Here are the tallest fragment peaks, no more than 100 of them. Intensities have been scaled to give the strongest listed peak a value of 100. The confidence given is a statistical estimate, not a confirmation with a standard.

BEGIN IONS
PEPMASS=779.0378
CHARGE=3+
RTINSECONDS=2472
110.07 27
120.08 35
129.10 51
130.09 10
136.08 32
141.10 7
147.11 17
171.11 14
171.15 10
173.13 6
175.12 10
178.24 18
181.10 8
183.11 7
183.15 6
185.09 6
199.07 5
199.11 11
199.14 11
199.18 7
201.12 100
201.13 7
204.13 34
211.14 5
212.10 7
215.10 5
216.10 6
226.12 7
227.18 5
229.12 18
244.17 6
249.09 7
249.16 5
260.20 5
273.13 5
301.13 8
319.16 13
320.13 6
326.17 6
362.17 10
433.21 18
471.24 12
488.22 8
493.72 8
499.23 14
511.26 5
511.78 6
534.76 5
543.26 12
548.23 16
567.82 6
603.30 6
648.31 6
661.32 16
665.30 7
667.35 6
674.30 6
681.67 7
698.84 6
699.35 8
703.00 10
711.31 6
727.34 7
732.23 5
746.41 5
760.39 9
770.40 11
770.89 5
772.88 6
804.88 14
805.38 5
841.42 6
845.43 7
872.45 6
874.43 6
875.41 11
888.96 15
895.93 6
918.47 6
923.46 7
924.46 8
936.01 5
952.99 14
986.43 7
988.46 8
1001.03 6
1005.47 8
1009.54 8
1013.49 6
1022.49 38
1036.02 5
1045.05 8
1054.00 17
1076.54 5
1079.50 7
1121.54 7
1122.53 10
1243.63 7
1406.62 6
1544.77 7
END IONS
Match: DLPTYHPDM[+15.9949]KVFDVIDNN[+0.9840]GK [98%]
Calculated monoisotopic mass: 2334.0838 Da
Intensity explained: 60%
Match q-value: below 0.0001
Observed mass: 2334.092 Da
Order not shown by the fragments: D1-L2, T4-H6, P7-D8, M9-K10
Assignments: 110.07 is immonium H, 120.08 is immonium F, 129.10 is y1-H2O, 130.09 is y1-NH3, 136.08 is immonium Y, 147.11 is y1, 171.11 is PT-CO internal, 181.10 is PT-H2O internal, 183.15 is LP-CO internal, 199.11 is PT internal, 201.12 is a2, 204.13 is y2, 211.14 is LP internal, 215.10 is DV internal, 229.12 is b2, 273.13 is YH-CO internal, 301.13 is YH internal, 319.16 is y3, 326.17 is b3, 362.17 is PTY internal, 433.21 is y4, 488.22 is PDM[+15.9949]K internal, 499.23 is PTYH internal, 548.23 is y5, 648.31 is b11-H2O++, 661.32 is y6, 698.84 is y12++, 699.35 is a6, 703.00 is y18+++, 711.31 is PTYHPD internal, 727.34 is b6, 760.39 is y7, 772.88 is y14-CH4SO++, 804.88 is y14++, 875.41 is y8, 1005.47 is y17++, 1022.49 is y9, 1054.00 is y18++, 1121.54 is y10, 1544.77 is y14-CH4SO

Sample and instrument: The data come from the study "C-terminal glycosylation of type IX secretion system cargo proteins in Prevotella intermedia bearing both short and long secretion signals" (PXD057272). The sample derives from Prevotella intermedia ATCC 25611 = DSM 20706. Proteins were subjected to digestion with trypsin. Spectra were acquired on Orbitrap Fusion Lumos.